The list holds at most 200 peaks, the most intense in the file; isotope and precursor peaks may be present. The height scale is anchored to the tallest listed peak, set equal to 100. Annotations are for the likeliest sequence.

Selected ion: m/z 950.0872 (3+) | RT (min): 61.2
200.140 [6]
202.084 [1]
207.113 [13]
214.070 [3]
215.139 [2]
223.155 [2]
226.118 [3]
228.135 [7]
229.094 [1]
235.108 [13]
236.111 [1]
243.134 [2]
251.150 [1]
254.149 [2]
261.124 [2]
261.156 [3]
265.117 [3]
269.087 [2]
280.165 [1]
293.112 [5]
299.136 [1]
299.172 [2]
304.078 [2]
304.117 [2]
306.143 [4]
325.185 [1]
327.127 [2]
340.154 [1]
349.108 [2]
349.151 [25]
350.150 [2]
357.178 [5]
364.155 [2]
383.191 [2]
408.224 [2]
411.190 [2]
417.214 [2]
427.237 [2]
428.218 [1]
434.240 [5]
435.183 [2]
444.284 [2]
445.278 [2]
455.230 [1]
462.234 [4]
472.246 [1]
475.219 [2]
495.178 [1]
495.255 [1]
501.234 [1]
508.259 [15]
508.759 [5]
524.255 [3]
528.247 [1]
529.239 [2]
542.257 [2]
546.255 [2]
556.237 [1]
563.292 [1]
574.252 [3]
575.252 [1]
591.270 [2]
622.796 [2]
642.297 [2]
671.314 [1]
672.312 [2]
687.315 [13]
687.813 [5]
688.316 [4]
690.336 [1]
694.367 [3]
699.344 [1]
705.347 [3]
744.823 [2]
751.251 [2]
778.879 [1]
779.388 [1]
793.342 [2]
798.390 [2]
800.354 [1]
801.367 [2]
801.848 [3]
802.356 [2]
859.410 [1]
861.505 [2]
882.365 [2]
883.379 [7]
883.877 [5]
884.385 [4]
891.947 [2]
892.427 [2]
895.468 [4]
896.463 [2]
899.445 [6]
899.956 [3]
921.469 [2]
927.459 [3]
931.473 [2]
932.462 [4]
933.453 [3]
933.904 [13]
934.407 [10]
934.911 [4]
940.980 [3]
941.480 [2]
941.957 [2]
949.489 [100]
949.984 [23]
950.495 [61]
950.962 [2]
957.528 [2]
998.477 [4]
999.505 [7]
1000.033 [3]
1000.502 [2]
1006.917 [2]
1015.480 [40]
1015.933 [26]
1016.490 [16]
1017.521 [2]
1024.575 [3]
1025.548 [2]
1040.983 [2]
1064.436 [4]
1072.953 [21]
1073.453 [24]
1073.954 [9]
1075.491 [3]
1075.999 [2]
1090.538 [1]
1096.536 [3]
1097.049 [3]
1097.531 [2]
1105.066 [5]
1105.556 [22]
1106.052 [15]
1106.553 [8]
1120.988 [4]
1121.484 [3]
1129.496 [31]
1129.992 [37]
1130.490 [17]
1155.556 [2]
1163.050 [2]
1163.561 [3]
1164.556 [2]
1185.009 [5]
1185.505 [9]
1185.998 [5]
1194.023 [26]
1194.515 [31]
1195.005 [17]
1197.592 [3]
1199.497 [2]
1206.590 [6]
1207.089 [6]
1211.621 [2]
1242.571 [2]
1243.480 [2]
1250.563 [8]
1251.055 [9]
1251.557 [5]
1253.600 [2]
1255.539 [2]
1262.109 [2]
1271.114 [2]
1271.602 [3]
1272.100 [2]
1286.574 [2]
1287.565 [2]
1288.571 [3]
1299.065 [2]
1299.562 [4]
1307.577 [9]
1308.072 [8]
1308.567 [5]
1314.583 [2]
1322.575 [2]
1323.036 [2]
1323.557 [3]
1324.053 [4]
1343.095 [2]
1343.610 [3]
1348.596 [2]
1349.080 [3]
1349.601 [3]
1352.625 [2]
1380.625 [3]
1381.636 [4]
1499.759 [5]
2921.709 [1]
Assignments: y7^2 (508.259); y9^2 (622.796); y10^2 (687.315); y11^2 (744.823); y12^2 (801.848); y13^2 (883.379); y14^2 (933.904); y16^2 (1072.953); y17^2 (1129.496); y18^2 (1194.023); y19^2 (1250.563); y20^2 (1307.577); y21^2 (1343.095); b2 (235.108); b3 (349.151); b4 (462.234); b5 (591.270); y7-NH3 (998.477); y12-NH3^2 (793.342); y15-NH3^2 (1006.917); y16-NH3^2 (1064.436); y17-NH3^2 (1120.988); y18-H2O^2 (1185.009); y18-NH3^2 (1185.505); y20-NH3^2 (1299.065); b5-NH3 (574.252); b7-H2O (801.367); a2 (207.113); a4 (434.240); NL-CO internal (200.140); LE-CO internal (215.139); NL internal (228.135); LE internal (243.134); YT internal (265.117); ANL internal (299.172); NDP internal (327.127); NLE internal (357.178); b2+i (236.111); y7^2+i (508.759); b5-NH3+i (575.252); y10^2+i (687.813); y10^2+2i (688.316); y12^2+i (802.356); y13^2+i (883.877); y13^2+2i (884.385); y14^2+i (934.407); y14^2+2i (934.911); y16^2+i (1073.453); y16^2+2i (1073.954); y17-NH3^2+i (1121.484); y17^2+i (1129.992); y17^2+2i (1130.490); y18-NH3^2+i (1185.998); y18^2+i (1194.515); y19^2+i (1251.055); y19^2+2i (1251.557); y20-NH3^2+i (1299.562); y20^2+i (1308.072); y20^2+2i (1308.567)
Shortlist: {"YANLELDYTYNDENDPNRFYYR": 0.99}
Modifications: none | Elemental formula: C128H174N32O43 | Calculated monoisotopic mass: 2847.2413 Da | Precursor error: -0.5 ppm | Cleavages seen: 13 of 21 | Precursor neutral mass: 2847.240 Da

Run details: The material is from Maribacter sp. MAR_2009_72. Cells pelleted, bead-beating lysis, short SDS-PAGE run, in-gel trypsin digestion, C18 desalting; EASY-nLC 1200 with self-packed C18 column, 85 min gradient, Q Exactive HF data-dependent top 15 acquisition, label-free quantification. Recorded for this sample: strain: MAR_2009_72 (DSM 29384); material: cells; medium: HaHa_100V with 0.3 g/L casamino acids; treatment: galactose; dose: 2 g/L; time: harvest at OD600 0.25. Protease: trypsin. Acquisition: HCD on Q Exactive HF.